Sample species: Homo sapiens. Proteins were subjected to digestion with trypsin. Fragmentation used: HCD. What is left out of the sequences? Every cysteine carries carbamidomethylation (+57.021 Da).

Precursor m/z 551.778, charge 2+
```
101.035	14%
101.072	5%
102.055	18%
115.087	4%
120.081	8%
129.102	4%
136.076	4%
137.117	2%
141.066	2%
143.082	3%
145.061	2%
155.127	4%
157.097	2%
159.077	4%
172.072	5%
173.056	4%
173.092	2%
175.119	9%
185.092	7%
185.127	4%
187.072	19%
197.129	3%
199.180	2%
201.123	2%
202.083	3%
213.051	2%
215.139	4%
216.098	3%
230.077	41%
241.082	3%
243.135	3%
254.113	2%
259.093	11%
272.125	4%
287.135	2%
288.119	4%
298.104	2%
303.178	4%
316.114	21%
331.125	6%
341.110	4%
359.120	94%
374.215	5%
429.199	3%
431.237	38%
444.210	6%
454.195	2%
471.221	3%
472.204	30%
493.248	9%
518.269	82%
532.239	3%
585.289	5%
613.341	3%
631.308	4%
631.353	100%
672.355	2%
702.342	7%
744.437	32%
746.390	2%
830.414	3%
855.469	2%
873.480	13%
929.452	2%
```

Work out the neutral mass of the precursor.
It is 1101.541 Da, since (m/z − 1.00728) × 2 gives that value.

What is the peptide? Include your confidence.
(+43.01)-GEEILSGAQR - near certain

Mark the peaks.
[(631.353, "y6"), (359.120, "b3"), (518.269, "y5"), (230.077, "b2"), (431.237, "y4"), (744.437, "y7"), (472.204, "b4"), (102.055, "Imm-E"), (101.035, "b1"), (873.480, "y8"), (259.093, "internal EE"), (175.119, "y1"), (493.248, "y9-NH3 2+"), (331.125, "a3"), (444.210, "a4"), (585.289, "b5"), (374.215, "y3"), (101.072, "Imm-Q"), (341.110, "b3-H2O"), (303.178, "y2"), (215.139, "internal EI-CO"), (241.082, "internal EE-H2O"), (216.098, "internal SGA"), (613.341, "y6-H2O"), (202.083, "a2"), (243.135, "internal EI"), (201.123, "internal LS"), (855.469, "y8-H2O"), (145.061, "internal SG"), (454.195, "b4-H2O")]